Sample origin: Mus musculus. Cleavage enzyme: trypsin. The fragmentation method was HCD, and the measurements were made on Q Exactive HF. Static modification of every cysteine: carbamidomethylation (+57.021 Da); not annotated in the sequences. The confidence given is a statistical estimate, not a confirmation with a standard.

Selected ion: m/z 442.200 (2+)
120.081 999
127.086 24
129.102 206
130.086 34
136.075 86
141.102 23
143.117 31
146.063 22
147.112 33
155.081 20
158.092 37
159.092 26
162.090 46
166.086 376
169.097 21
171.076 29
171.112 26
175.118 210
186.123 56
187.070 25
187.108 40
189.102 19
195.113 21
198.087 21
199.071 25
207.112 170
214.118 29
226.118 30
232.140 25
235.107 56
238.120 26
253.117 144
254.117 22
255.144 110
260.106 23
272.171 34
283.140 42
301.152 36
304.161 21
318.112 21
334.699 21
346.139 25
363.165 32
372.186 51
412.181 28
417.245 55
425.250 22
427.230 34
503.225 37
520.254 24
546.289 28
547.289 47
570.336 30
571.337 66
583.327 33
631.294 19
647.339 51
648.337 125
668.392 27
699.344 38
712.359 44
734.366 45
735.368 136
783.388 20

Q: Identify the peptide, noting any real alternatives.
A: GKDAMQSF (99%)

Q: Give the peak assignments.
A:
- F immonium, 120.081
- y1, 166.086
- b2-NH3, 169.097
- b2, 186.123
- int DA, 187.070
- y2-H2O, 235.107
- y2, 253.117
- int MQ, 260.106
- b3-H2O, 283.140
- b3, 301.152
- int DAM, 318.112
- y3-H2O, 363.165
- b4, 372.186
- b5, 503.225

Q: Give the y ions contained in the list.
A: y1 and y2.

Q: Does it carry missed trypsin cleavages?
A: The peptide has 1, after K2.

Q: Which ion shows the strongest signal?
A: That's F immonium at m/z 120.081, in other words the immonium ion of phenylalanine.